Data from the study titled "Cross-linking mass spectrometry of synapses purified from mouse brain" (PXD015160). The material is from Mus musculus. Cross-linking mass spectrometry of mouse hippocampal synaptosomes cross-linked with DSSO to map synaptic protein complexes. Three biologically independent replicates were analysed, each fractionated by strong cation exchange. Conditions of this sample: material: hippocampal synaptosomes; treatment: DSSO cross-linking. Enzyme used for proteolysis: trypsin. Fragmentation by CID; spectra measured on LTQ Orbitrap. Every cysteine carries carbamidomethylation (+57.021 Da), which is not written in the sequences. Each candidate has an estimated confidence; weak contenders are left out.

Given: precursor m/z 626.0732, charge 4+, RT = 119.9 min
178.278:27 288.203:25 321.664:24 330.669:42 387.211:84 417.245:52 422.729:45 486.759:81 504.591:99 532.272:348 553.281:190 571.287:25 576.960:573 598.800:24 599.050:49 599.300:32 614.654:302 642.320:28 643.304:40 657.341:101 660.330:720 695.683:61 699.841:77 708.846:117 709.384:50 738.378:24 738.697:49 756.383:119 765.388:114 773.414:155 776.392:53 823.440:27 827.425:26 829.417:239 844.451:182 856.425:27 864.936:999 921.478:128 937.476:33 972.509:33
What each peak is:
* 288.20 = y2 +LR
* 417.25 = y3 +E
* 532.27 = y4 +D
* 660.33 = y5 +Q
* 330.67 = y5^2
* 773.41 = y6 +L
* 387.21 = y6^2
* 844.45 = y7 +A
* 422.73 = y7^2
* 972.51 = y8 +Q
* 486.76 = y8^2
* 708.85 = b12^2
* 765.39 = b13^2 +I
* 829.42 = b14^2 +Q
* 553.28 = b14^3
* 864.94 = b15^2 +A
* 576.96 = b15^3
* 921.48 = b16^2 +L
* 614.65 = b16^3
* 657.34 = b17^3 +Q
* 695.68 = b18^3 +D
* 738.70 = b19^3 +E
* 776.39 = b20^3 +L
* 642.32 = y5-H2O
* 643.30 = y5-NH3
* 321.66 = y5-H2O^2
* 756.38 = y6-NH3
* 827.43 = y7-NH3
* 699.84 = b12-H2O^2
* 856.43 = b15-NH3^2
Peptide call: VSHEENQHLQLTIQALQDELR
Confidence: fairly confident, 90%
Modified residues: none; Theoretical neutral mass: 2500.2670 Da; Matched intensity: 93%; Backbone bonds with an ion: 9 of 20; Protein's organism: Mus musculus; Neutral mass: 2500.264 Da; Residues whose order the peaks leave open: V1-T12